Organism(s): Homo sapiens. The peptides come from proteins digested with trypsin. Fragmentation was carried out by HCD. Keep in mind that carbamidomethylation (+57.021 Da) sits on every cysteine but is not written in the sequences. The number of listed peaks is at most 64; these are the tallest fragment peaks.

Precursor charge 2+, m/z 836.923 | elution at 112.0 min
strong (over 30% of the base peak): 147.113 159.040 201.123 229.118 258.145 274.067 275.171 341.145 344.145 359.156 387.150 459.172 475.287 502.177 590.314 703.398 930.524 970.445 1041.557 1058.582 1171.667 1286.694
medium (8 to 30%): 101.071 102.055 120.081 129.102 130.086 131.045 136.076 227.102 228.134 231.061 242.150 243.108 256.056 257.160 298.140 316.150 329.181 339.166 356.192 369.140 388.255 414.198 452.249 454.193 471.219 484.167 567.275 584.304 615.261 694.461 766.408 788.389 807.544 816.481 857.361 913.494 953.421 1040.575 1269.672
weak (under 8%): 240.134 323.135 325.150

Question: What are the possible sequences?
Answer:
1) [+43.0058]-DDIDLQNLIDSLQK (confidence 99%)

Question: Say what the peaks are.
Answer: 101.071 -> imm(Q), 129.102 -> y1-H2O+, 130.086 -> y1-NH3+, 131.045 -> a1+, 147.113 -> y1+, 159.040 -> b1+, 201.123 -> int(SL), 228.134 -> int(NL), 229.118 -> int(DI), 242.150 -> int(LQ), 243.108 -> int(QN), 256.056 -> b2-H2O+, 257.160 -> y2-H2O+, 258.145 -> y2-NH3+, 274.067 -> b2+, 275.171 -> y2+, 298.140 -> int(IDS-H2O), 316.150 -> int(IDS), 329.181 -> int(SLQ), 344.145 -> int(DID), 356.192 -> int(LQN), 359.156 -> a3+, 369.140 -> b3-H2O+, 387.150 -> b3+, 388.255 -> y3+, 471.219 -> int(DLQN), 475.287 -> y4+, 484.167 -> b4-H2O+, 502.177 -> b4+, 590.314 -> y5+, 615.261 -> b5+, 703.398 -> y6+, 816.481 -> y7+, 857.361 -> b7+, 913.494 -> y8-NH3+, 930.524 -> y8+, 953.421 -> b8-NH3+, 970.445 -> b8+, 1040.575 -> y9-H2O+, 1041.557 -> y9-NH3+, 1058.582 -> y9+, 1171.667 -> y10+, 1269.672 -> y11-NH3+, 1286.694 -> y11+

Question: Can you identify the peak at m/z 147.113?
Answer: The peak at m/z 147.113 is the ion y1+, which here means the last residue (K), charge 1+.

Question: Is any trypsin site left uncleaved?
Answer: Count: 0.

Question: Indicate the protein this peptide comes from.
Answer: Tetraspanin-14 (TSPAN14, Q8NG11), residues 136 to 149.